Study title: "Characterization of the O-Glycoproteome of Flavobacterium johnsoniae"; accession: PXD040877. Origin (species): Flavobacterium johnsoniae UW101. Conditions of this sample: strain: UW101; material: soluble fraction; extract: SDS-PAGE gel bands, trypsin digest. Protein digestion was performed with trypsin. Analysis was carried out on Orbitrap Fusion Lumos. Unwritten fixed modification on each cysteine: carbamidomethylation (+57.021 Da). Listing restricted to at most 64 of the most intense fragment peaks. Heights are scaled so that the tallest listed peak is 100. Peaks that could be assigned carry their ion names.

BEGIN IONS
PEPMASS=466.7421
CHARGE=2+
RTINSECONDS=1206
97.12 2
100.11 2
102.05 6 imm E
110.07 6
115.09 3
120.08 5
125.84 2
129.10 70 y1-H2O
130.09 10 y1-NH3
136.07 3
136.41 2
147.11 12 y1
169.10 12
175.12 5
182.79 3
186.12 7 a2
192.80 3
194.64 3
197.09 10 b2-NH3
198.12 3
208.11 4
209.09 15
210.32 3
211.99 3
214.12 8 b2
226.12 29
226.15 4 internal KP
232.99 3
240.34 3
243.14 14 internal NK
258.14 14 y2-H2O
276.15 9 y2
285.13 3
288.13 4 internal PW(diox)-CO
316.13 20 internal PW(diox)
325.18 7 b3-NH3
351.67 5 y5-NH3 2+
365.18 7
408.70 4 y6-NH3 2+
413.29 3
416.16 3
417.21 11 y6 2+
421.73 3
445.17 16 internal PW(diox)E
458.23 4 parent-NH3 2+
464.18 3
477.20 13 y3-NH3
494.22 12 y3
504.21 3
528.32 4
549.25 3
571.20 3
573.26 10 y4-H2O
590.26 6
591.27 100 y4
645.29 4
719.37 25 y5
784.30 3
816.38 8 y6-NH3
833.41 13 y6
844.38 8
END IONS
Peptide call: VNKPW(diox)EK [90%]
Mods: dioxidation on W5; Calculated monoisotopic mass: 931.4763 Da; Precursor error: -7.2 ppm; Share of listed intensity explained: 71%; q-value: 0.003